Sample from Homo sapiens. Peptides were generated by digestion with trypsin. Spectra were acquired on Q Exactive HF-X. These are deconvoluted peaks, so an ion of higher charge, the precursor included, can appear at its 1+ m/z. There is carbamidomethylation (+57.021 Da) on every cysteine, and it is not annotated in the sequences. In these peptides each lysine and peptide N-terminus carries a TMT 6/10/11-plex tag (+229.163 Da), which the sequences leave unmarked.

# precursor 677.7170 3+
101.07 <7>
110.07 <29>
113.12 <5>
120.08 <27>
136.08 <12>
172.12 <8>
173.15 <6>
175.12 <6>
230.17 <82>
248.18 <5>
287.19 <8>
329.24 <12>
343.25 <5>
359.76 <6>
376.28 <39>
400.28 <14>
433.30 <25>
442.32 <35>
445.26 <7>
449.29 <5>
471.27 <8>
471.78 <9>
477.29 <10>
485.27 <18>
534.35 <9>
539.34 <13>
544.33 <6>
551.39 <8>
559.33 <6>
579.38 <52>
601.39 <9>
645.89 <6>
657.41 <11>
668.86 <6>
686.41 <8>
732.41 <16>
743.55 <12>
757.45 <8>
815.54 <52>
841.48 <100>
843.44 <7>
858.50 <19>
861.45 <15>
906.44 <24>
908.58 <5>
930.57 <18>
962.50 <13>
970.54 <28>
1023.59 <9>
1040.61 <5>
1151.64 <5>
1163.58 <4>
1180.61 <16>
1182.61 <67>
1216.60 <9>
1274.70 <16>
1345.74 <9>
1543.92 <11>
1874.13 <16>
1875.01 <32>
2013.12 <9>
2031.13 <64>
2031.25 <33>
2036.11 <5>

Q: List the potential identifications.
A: LKN(+0.98)DNTEAFYK
Confidence in the match: confident

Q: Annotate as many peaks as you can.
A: imm. F (120.08); imm. Y (136.08); intact tag (230.17); b1 (343.25); y1 (376.28); y2 (539.34); y3 (686.41); y4 (757.45); b3 (815.54); b4 (930.57); y8 (1216.60); b7 (1274.70); b8 (1345.74); precursor (2031.13)

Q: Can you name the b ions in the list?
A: b1, b3, b4, b7 and b8.

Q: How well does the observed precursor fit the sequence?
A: Since the calculated m/z is 677.7170, the error works out to -0.1 ppm.